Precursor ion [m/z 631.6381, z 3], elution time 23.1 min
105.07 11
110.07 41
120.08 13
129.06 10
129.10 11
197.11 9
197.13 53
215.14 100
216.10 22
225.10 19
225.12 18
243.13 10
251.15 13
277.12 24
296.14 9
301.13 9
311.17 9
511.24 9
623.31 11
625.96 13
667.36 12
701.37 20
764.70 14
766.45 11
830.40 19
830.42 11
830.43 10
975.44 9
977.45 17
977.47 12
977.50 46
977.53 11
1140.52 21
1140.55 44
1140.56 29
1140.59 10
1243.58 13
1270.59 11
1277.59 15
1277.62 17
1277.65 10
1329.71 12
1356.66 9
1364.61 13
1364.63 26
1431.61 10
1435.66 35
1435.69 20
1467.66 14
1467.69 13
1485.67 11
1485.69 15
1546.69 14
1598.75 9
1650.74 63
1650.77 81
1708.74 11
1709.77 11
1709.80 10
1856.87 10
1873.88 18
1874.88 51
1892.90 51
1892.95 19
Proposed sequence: EISQASHYFERHLEF, very high, 99%
PTMs: none; Elemental formula: C86H121N23O26; Calculated monoisotopic mass: 1891.8853 Da; Explained intensity: 54%; Protein's organism: Homo sapiens; Neutral mass: 1891.892 Da; Stretches of unproven order: E1-I2, S3-Q4, R11-H12, E14-F15
Interpreted peaks:
ion	m/z
a(2)	215.14
y(13)	1650.77
p	1892.90
y(7)	977.50
y(8)	1140.55
H immonium	110.07
y(11)	1435.66
y(10)	1364.63
y(2)-H2O	277.12
int SQ	216.10
y(5)	701.37
int SH	225.10
b(2)-H2O	225.12
b(12)	1485.69
y(9)	1277.59
y(12)-NH3	1546.69
F immonium	120.08
int HL	251.15
b(12)-H2O	1467.69
p-NH3^3	625.96
y(6)	830.42
b(14)-H2O	1709.80
b(2)	243.13
int SH-CO	197.11
int ASH	296.14
b(5)-H2O	511.24
int HY	301.13
b(13)	1598.75

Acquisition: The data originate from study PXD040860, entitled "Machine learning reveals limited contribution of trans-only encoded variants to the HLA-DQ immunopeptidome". The analysed material came from Homo sapiens. Sample conditions: run type: fraction series; strain: IHW09100; material: HLA-homozygous B lymphoblastoid cells; medium: RPMI with 15% fetal bovine serum and sodium pyruvate; extract: HLA-DQ-bound peptides (SPVL3 antibody affinity eluate); fraction: RP-HPLC fraction 22. The analysis was done without digesting the sample with a protease. The instrument used was TripleTOF 5600.